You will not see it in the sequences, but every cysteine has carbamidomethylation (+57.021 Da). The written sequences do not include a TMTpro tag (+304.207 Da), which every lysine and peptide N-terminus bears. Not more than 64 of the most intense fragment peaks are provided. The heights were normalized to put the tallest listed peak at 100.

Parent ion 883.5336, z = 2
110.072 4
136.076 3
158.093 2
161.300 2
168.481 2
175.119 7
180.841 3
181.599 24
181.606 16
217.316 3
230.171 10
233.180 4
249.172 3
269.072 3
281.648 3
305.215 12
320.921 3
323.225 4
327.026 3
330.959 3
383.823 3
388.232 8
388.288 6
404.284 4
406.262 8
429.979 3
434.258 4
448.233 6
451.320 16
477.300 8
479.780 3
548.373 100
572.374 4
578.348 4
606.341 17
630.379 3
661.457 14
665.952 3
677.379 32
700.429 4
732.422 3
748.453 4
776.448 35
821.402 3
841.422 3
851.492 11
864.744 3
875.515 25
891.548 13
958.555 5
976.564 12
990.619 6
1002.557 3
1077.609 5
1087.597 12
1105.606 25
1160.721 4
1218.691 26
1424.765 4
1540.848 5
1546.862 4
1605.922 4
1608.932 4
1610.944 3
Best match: TAEAVVTEIPK (99%)
Modified residues: only the fixed ones; Monoisotopic mass: 1765.0482 Da; Mass error: +2.5 ppm; Explained intensity: 65%; Cleavages seen: 10 of 10; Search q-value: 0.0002; Organism: Mus musculus; Order taken from the database: none
Peak annotations: 305.215 = whole tag; 406.262 = b1; 451.320 = y1; 477.300 = b2; 548.373 = y2; 578.348 = a3; 606.341 = b3; 661.457 = y3; 677.379 = b4; 748.453 = a5; 776.448 = b5; 875.515 = b6; 891.548 = y5; 958.555 = b7-H2O; 976.564 = b7; 990.619 = y6; 1077.609 = a8; 1087.597 = b8-H2O; 1105.606 = b8; 1160.721 = y8; 1218.691 = b9

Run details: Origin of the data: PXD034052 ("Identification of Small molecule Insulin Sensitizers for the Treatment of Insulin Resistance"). The sample derives from Mus musculus. Conditions of this sample: multiplex: pooled TMTpro-16plex channels of mixed experimental conditions. The protein sample was treated with trypsin for digestion. Fragmentation was carried out by HCD, with Orbitrap Eclipse as the instrument.